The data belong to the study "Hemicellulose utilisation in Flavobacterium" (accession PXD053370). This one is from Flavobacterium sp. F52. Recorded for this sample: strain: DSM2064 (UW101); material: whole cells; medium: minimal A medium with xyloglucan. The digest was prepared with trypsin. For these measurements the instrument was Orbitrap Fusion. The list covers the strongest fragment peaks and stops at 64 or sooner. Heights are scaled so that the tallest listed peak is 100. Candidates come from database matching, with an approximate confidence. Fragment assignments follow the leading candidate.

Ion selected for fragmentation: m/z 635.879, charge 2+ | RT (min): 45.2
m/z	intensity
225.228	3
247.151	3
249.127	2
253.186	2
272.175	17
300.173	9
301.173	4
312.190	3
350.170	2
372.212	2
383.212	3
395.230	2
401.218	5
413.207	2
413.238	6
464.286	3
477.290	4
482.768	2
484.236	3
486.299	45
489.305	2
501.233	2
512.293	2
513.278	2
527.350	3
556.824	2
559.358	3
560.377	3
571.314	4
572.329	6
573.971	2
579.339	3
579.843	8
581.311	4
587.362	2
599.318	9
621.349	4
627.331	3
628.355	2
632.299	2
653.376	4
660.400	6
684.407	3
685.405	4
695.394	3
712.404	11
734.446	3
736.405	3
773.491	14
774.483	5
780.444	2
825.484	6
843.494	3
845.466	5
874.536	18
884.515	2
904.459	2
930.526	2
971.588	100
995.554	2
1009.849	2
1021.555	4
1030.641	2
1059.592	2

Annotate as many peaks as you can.
ion	m/z
a2	272.175
b2	300.173
int(PTL)	312.190
int(LTW)	401.218
int(PTLT)	413.238
y8-H2O²⁺	477.290
y8²⁺	486.299
y4	559.358
y9²⁺	579.339
int(PTLTW)	599.318
y5	660.400
a6	684.407
b6	712.404
y6	773.491
y7	874.536
y8	971.588

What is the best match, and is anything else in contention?
IWPTLTWILK
Assignment confidence: very high

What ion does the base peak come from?
m/z 971.588 corresponds to y8, i.e. the last 8 residues (PTLTWILK), charge 1+.

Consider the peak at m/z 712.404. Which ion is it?
m/z 712.404 is identified as b6, representing the first 6 residues (IWPTLT), charge 1+.

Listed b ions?
b2 and b6.